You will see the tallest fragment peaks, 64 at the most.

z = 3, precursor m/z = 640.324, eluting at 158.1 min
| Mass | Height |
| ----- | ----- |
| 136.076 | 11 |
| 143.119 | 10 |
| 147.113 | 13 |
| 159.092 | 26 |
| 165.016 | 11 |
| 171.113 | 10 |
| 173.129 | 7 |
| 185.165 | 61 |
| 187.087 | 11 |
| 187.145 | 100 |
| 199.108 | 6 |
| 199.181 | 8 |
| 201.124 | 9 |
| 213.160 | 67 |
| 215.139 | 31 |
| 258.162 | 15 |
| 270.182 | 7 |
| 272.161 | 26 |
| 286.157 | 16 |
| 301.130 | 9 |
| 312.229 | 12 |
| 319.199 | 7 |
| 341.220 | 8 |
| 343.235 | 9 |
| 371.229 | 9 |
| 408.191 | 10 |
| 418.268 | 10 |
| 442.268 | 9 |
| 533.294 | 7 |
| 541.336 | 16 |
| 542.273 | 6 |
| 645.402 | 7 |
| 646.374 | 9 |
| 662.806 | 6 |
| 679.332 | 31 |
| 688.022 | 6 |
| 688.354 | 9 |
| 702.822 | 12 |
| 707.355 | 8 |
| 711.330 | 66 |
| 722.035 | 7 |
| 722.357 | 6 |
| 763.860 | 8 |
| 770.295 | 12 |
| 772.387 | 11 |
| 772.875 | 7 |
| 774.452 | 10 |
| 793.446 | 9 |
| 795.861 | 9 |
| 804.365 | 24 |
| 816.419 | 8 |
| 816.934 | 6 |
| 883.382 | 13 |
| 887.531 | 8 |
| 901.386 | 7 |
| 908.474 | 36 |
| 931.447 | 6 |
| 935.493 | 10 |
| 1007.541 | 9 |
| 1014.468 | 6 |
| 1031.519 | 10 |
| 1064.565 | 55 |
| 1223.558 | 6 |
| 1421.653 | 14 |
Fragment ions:
y(1)	147.113
y(3)	408.191
y(5)	707.355
y(7)	931.447
y(9)	1223.558
y(10)^2	662.806
y(11)	1421.653
y(11)^2	711.330
y(12)^2	804.365
b(2)	213.160
b(3)	312.229
y(11)-64^2	679.332
y(11)-17^2	702.822
y(12)-17^2	795.861
a(2)	185.165
imm(Y)	136.076
imm(W)	159.092
Peptide call: VLVWPTEYSHWINM(+15.99)K
P(correct): 99%
Alternatives: nothing close
Mods: oxidation on M14; Elemental formula: C91H131N21O23S; Protein match: UDP-glucuronosyltransferase (Ugt2b1, Q8R084); Species: Mus musculus; Precursor neutral mass: 1917.950 Da; Order taken from the database: V1-L2, E7-Y8, S9-H10, W11-I12, N13-M14
Another precursor seems to contribute: TLGVDFIDVATK (2+, m/z 639.85): b(2) 215.139, b(3) 272.161, y(3) 319.199, b(4) 371.229, y(4) 418.268, y(5) 533.294, y(6) 646.374, y(7) 793.446, y(8) 908.474, y(9) 1007.541, y(10) 1064.565

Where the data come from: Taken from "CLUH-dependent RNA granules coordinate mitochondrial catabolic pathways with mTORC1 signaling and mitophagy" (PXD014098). Taxon: Mus musculus. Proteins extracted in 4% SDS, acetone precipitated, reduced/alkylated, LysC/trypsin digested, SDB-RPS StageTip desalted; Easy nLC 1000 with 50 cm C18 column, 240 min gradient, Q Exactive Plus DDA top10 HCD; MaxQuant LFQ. Sample details: material: primary hepatocytes; genotype: liver-specific Cluh knockout. Digest: trypsin. Spectra were acquired by HCD fragmentation.